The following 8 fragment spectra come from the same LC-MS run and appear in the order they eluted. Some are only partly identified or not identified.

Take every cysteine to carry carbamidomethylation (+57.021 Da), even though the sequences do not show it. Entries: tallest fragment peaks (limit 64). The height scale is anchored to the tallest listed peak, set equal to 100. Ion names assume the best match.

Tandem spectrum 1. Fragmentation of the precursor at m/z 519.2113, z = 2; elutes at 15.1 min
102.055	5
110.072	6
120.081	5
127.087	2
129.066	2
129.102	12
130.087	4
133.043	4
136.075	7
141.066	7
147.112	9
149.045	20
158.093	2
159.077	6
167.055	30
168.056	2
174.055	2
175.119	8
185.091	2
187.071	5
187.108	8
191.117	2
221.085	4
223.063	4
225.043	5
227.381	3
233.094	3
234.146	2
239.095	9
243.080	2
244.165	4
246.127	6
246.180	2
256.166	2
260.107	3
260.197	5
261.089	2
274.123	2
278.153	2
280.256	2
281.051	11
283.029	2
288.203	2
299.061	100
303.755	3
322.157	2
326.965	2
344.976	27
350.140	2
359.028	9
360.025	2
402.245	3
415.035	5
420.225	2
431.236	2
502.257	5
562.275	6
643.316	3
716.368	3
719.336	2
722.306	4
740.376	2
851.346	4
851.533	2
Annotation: 102.055 [imm(E)], 133.043 [imm(C(cam))], 158.093 [y1-NH3], 159.077 [a2], 175.119 [y1], 187.071 [b2], 288.203 [y2], 402.245 [y3], 562.275 [y4], 722.306 [y5], 851.346 [y6]
Ranking: {"GEECCNLR": "90%"}
Precursor error: +1.4 ppm; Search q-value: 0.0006; Stretches of unproven order: G1-E2

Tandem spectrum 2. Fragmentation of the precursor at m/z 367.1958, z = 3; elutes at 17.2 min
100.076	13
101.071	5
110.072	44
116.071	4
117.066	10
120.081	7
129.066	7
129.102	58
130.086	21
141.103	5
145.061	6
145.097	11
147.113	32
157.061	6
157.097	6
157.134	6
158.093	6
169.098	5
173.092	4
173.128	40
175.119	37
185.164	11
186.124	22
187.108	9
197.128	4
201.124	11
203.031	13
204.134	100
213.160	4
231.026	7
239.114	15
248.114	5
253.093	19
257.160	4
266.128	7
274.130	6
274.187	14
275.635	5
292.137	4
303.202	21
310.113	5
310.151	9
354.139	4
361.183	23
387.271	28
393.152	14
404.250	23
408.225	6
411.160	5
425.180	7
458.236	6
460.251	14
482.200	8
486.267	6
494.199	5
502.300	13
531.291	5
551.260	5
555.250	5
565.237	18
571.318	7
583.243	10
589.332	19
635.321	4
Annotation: 110.072 [imm(H)], 129.102 [y1-H2O], 130.086 [y1-NH3], 145.097 [a2], 147.113 [y1], 173.092 [b2], 186.124 [y2-H2O], 187.108 [y2-NH3], 204.134 [y2], 292.137 [b3-H2O], 303.202 [y3], 310.113 [int HDG], 310.151 [b3], 354.139 [int THD], 404.250 [y4], 411.160 [int THDG], 425.180 [b4], 482.200 [b5], 555.250 [a6], 565.237 [b6-H2O], 583.243 [b6]
Ranking: {"ATHDGTITVGK": "99%"}
Precursor error: -1.2 ppm; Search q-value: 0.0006; Stretches of unproven order: A1-T2

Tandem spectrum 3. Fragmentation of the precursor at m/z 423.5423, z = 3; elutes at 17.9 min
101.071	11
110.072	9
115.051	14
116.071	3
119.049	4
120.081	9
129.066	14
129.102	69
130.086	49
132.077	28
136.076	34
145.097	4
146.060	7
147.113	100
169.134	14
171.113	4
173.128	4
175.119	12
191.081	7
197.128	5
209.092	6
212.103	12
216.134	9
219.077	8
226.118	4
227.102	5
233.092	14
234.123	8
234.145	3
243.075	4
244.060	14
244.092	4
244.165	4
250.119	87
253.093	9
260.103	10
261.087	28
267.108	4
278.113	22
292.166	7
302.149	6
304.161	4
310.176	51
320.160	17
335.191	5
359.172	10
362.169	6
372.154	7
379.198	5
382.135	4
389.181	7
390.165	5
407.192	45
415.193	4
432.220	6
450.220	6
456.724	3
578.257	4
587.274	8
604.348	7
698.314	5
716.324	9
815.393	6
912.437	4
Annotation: 110.072 [imm(H)], 129.102 [y1-H2O], 130.086 [y1-NH3], 147.113 [y1], 171.113 [b2], 216.134 [y2-H2O], 234.145 [y2], 244.092 [int GAD], 335.191 [y3], 382.135 [int EHD], 450.220 [y4], 456.724 [y8++], 578.257 [y11++], 587.274 [y5], 698.314 [y6-H2O], 716.324 [y6], 815.393 [y7], 912.437 [y8]
Ranking: {"IGADPVEHDTSK": "99%"}
Precursor error: +0.5 ppm; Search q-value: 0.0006; Stretches of unproven order: A3-D4

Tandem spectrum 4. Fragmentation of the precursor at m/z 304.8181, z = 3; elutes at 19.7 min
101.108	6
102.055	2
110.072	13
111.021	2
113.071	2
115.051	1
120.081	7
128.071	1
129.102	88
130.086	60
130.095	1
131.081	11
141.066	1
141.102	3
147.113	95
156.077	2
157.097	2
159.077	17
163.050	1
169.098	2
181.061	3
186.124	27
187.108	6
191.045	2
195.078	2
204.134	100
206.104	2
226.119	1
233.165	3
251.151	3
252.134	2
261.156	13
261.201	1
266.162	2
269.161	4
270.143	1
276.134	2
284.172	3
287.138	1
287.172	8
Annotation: 101.108 [imm(K)], 102.055 [imm(E)], 110.072 [imm(H)], 129.102 [a2], 130.086 [y1-NH3], 147.113 [y1], 157.097 [b2], 251.151 [int LH], 266.162 [y2-H2O], 284.172 [y2]
Ranking: {"GVEDDLHK": "35%"}

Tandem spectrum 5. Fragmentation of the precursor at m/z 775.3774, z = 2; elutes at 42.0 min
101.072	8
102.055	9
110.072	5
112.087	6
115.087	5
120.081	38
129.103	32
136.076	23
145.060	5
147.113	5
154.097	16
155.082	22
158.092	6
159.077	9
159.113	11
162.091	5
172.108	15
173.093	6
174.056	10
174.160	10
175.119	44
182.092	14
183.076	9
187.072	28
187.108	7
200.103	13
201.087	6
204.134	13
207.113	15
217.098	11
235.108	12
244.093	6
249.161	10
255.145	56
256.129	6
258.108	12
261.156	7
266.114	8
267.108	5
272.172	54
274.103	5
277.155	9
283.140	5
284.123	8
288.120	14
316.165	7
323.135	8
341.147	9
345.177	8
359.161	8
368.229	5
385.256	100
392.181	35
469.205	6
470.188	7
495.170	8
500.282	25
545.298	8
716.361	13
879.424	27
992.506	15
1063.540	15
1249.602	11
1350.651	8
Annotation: 101.072 [a1], 102.055 [imm(E)], 112.087 [imm(R-NH3)], 136.076 [imm(Y)], 155.082 [int AT-H2O], 158.092 [y1-NH3], 159.077 [int TG], 172.108 [a2], 173.093 [int AT], 175.119 [y1], 182.092 [b2-H2O], 183.076 [b2-NH3], 187.072 [int GE], 200.103 [b2], 201.087 [int EA], 249.161 [int IY-CO], 255.145 [y2-NH3], 258.108 [int GEA], 272.172 [y2], 277.155 [int IY], 283.140 [b3-H2O], 284.123 [b3-NH3], 288.120 [int TGE], 341.147 [b4-NH3], 368.229 [y3-NH3], 385.256 [y3], 469.205 [b5-H2O], 470.188 [b5-NH3], 495.170 [int YTDD], 500.282 [y4], 716.361 [y6], 879.424 [y7], 992.506 [y8], 1063.540 [y9], 1249.602 [y11], 1350.651 [y12]
Ranking: {"QATGEAIYTDDIPR": "99%"}
Precursor error: -1.1 ppm; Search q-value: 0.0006; Stretches of unproven order: Q1-A2, G4-E5, T9-D10

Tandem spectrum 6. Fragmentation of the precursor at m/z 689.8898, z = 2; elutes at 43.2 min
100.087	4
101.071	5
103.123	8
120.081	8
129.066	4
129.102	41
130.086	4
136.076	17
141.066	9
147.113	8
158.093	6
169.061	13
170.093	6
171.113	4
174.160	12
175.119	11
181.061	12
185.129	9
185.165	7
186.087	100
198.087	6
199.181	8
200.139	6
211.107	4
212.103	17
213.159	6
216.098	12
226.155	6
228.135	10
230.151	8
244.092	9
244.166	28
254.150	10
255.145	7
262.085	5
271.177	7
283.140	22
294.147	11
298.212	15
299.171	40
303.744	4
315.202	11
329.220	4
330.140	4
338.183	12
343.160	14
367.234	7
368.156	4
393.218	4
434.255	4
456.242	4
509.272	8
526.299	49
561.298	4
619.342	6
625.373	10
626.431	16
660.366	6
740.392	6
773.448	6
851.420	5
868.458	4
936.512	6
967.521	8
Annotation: 101.071 [imm(Q)], 129.102 [y1-H2O], 130.086 [y1-NH3], 147.113 [y1], 158.093 [a2], 169.061 [b2-NH3], 185.165 [int IV-CO], 186.087 [b2], 200.139 [int NL-CO], 212.103 [int PN], 213.159 [int IV], 216.098 [int QD-CO], 226.155 [y2-H2O], 228.135 [int NL], 244.092 [int QD], 244.166 [y2], 271.177 [a3], 283.140 [int PNA], 299.171 [b3], 315.202 [y3], 343.160 [int VQD], 456.242 [int IVQD], 509.272 [y5-NH3], 526.299 [y5], 625.373 [y6], 740.392 [y7], 851.420 [y8-NH3], 868.458 [y8], 967.521 [y9]
Ranking: {"ANLIVQDVPNAPK": "99%"}
Precursor error: +2.5 ppm; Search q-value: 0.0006; Stretches of unproven order: A1-N2, P9-N10

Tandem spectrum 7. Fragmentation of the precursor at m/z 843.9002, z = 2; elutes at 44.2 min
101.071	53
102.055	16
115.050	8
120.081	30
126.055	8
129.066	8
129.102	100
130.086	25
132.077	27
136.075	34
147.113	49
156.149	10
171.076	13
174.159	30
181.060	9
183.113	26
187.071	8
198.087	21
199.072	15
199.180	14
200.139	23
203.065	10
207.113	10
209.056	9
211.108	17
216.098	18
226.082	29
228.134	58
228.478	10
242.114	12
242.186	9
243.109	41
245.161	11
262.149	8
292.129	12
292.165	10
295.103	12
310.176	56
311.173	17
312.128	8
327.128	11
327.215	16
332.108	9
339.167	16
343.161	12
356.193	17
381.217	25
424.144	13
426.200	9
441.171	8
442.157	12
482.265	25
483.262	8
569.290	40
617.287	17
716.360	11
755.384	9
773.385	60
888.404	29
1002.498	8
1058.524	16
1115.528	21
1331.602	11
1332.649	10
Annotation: 101.071 [imm(Q)], 102.055 [imm(E)], 115.050 [int GG], 120.081 [imm(F)], 129.102 [y1-H2O], 130.086 [y1-NH3], 136.075 [imm(Y)], 147.113 [y1], 187.071 [int EG], 198.087 [int QS-H2O], 200.139 [a2], 211.108 [b2-NH3], 216.098 [int QS], 228.134 [b2], 243.109 [int NQ], 292.129 [int GFS], 292.165 [y2-H2O], 310.176 [y2], 339.167 [b3-NH3], 343.161 [int GGLD], 356.193 [b3], 381.217 [y3], 426.200 [b4-NH3], 482.265 [y4], 569.290 [y5], 716.360 [y6], 755.384 [y7-H2O], 773.385 [y7], 888.404 [y8], 1058.524 [y10], 1115.528 [y11], 1331.602 [y13]
Ranking: {"INQSEGGLDGFSTAYK": "99%"}
Precursor error: -2.3 ppm; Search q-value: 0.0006; Stretches of unproven order: I1-N2, S4-E5, G7-L8

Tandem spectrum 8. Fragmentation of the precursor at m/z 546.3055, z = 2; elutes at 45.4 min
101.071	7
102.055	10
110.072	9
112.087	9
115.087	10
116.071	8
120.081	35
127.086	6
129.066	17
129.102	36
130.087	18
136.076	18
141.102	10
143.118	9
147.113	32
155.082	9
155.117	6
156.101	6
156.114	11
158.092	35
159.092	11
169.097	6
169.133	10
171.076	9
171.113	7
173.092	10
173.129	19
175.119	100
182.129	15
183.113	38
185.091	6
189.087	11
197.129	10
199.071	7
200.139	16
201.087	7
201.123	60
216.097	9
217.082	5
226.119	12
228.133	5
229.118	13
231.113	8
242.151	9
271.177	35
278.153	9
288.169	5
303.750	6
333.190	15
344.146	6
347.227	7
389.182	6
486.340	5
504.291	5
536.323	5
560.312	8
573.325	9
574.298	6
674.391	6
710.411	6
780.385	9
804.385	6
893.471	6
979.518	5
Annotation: 101.071 [a1], 129.102 [y1-H2O], 130.087 [y1-NH3], 136.076 [imm(Y)], 147.113 [y1], 200.139 [a2], 228.133 [b2], 347.227 [y3], 710.411 [y6]
Ranking: {"QVGPSYLSIK": "90%"}
Precursor error: -5.3 ppm; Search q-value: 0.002; Stretches of unproven order: Q1-V2, G3-P4, S5-L7, S8-I9

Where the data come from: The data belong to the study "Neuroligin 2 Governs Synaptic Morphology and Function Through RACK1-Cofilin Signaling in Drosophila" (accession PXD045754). Biological source: Drosophila melanogaster. The study asks how Drosophila Neuroligin 2 (DNlg2) controls F-actin assembly at the neuromuscular junction. Mass spectrometry was used to find DNlg2-interacting proteins. One experiment used GFP-Trap pull-down of EGFP-tagged DNlg2 against a GFP-only control. The other used GST pull-downs of the extracellular and intracellular DNlg2 fragments incubated with adult fly head lysate. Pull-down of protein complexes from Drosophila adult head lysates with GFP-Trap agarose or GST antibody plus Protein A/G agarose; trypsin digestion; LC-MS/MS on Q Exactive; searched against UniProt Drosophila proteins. Sample details: extract: affinity pull-down. The protein sample was treated with trypsin for digestion. MS instrument: Q Exactive | fragmentation: HCD.